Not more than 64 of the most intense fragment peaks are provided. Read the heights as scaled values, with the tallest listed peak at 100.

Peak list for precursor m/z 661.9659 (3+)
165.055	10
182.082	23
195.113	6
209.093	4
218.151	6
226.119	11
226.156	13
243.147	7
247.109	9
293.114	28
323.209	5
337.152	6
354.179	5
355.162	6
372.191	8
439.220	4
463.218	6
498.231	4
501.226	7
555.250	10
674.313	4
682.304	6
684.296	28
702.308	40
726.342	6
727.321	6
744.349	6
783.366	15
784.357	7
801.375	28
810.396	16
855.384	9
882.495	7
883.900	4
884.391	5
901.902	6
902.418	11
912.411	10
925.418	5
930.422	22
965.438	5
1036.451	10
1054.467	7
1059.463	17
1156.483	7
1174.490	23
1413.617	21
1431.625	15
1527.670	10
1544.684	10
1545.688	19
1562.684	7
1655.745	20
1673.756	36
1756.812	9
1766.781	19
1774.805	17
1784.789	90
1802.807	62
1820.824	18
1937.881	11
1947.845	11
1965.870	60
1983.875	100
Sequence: ETERGEVEEDKENKEY
Estimated confidence: secure, 99%
PTMs: none
Elemental formula: C81H126N22O36
Calculated mass: 1982.8705 Da
Error: +2.7 ppm
Backbone bonds with an ion: 10 of 15
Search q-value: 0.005
Protein's organism: Homo sapiens
Neutral mass: 1982.876 Da
Stretches of unproven order: E1-E6
Peak annotations: 182.08 = y1, 243.15 = int. NK, 293.11 = y2-18, 354.18 = int. KEN-18, 372.19 = int. KEN, 439.22 = y3, 463.22 = y7(2+), 498.23 = b4-18, 555.25 = b5-18, 674.31 = a6, 682.30 = y5, 684.30 = b6-18, 702.31 = b6, 783.37 = b7-18, 784.36 = b7-17, 801.38 = b7, 810.40 = y6, 901.90 = b15(2+), 902.42 = a8, 912.41 = b8-18, 925.42 = y7, 930.42 = b8, 1036.45 = y8-18, 1054.47 = y8, 1059.46 = b9, 1156.48 = b10-18, 1174.49 = b10, 1413.62 = b12-18, 1431.63 = b12, 1527.67 = b13-18, 1545.69 = b13, 1655.75 = b14-18, 1673.76 = b14, 1774.81 = a15, 1784.79 = b15-18, 1802.81 = b15, 1983.88 = precursor

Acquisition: Material from Homo sapiens was analysed. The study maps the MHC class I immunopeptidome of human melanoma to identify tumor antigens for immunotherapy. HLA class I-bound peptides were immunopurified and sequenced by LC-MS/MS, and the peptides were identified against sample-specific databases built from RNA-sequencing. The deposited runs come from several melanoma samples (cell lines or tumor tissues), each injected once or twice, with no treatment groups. Sample details: extract: MHC class I immunoprecipitated peptides. The peptides were analyzed without enzymatic digestion. For these measurements the instrument was orbitrap.